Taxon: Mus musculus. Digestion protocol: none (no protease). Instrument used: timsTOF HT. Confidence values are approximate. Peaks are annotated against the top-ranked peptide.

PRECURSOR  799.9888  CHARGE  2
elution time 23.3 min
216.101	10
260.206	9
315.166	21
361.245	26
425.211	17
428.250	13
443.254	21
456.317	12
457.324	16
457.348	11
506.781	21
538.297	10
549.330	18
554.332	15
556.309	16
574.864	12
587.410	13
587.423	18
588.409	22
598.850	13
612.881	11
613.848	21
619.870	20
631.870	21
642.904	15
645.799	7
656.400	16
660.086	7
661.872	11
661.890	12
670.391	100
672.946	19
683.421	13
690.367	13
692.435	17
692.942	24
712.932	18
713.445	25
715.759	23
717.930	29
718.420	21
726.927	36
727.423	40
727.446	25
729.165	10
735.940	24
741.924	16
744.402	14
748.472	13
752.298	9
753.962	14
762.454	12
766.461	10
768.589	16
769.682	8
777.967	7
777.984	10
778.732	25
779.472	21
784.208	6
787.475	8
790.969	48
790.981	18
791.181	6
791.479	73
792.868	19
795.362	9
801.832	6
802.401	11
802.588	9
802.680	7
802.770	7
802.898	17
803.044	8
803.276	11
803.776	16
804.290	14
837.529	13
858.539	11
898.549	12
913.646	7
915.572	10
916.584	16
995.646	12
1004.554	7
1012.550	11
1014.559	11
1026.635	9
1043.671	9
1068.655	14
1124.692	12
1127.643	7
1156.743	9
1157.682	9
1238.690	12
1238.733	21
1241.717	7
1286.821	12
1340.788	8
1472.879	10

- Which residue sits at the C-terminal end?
  K, that is, lysine.

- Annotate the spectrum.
  670.391 → b12(2+)
791.479 → prec-NH3(2+)
727.423 → b13(2+) iso1
726.927 → b13(2+)
717.930 → b13-H2O(2+)
361.245 → y3
692.942 → y12(2+) iso1
443.254 → internal DLLT
506.781 → b9(2+)
1238.733 → b11
315.166 → b3
718.420 → b13-NH3(2+)
619.870 → b11(2+)
790.981 → prec-H2O(2+)
692.435 → y12(2+)
425.211 → b4-H2O
556.309 → b5
642.904 → y11(2+)
683.421 → y12-H2O(2+)
587.410 → y5
898.549 → y8-NH3
456.317 → y4-H2O
661.872 → b12-NH3(2+)
858.539 → y7
1012.550 → b9
216.101 → b2
915.572 → y8
538.297 → b5-H2O
1043.671 → y9
1026.635 → y9-NH3
1156.743 → y10

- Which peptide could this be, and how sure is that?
  SQVQLKGRDLLTLK (very strong)

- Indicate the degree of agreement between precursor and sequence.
  With a calculated m/z of 799.9830, the error comes to +7.2 ppm.

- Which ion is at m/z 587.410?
  m/z 587.410, ion y5, the last 5 residues (LLTLK), charge 1+.

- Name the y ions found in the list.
  y3, y5, y7, y8, y9, y10, y11 and y12.